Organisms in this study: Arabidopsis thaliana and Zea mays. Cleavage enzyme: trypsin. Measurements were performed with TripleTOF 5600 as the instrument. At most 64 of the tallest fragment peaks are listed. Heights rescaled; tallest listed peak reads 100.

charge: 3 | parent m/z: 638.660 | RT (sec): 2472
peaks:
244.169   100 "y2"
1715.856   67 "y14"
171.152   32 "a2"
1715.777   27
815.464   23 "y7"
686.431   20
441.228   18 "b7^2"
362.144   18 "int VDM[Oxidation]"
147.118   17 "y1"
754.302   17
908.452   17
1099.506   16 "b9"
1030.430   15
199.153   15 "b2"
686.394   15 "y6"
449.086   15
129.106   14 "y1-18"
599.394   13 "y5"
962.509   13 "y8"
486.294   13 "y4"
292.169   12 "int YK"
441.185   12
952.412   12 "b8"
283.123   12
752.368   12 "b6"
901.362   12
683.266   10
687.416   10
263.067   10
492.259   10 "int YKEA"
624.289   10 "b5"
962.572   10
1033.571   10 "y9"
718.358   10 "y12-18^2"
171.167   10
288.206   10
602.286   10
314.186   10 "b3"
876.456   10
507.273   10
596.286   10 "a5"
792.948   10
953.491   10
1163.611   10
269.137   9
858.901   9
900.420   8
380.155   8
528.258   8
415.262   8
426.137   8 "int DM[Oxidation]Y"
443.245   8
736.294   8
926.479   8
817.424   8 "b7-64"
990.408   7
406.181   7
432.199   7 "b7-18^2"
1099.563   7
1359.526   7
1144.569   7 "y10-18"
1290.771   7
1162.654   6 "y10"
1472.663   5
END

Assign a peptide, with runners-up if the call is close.
VVDM[Oxidation]YKEAFESIEIPK
Confidence in the match: 99%

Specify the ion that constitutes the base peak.
The identity of the m/z 244.169 peak is y2: the last 2 residues (PK), charge 1+.

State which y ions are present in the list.
y1, y2, y4, y5, y6, y7, y8, y9, y10 and y14.